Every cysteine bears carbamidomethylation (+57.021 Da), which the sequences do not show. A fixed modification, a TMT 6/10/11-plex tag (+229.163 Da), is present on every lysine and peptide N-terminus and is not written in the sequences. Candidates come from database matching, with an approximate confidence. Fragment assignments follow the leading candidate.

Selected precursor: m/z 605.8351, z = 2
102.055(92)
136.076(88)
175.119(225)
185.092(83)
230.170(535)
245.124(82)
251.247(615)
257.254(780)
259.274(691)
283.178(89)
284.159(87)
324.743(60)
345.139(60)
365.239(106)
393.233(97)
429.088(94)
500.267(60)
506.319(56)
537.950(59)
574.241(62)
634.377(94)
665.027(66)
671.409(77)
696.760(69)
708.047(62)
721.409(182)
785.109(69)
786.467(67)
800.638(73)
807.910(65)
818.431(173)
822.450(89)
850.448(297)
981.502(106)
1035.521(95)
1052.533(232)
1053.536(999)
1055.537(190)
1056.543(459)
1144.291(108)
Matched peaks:
- y1 +R, 175.119
- y7, 818.431
- b1 +Y, 393.233
- b2 +I, 506.319
- b3 +Q, 634.377
- b4 +S, 721.409
- b5 +E, 850.448
- y2-17, 245.124
- a1, 365.239
- a5, 822.450
- imm. E, 102.055
- imm. Y, 136.076
- whole tag, 230.170
Ranking:
1) YIQSEVSR	0.98
Modifications: only the fixed ones; Elemental formula: C50[13C]4H88N13[15N]O17; Calculated monoisotopic mass: 1209.6556 Da; Protein: Sperm-associated antigen 17 (MGAL_10B059837, A0A8B6EU46); Measured neutral mass: 1209.656 Da; Order not fixed by the main ion series: V6-S7

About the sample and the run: Organism of origin: Mytilus galloprovincialis. Conditions of this sample: run type: fraction series; material: gills; mixed conditions: control, solvent control (acetone) and TDCPP 10 µg/L at 7 and 28 days; extract: high pH reversed-phase peptide fraction; fraction: fraction 2. The proteins had been digested by trypsin. Instrument of acquisition: LTQ Orbitrap Elite.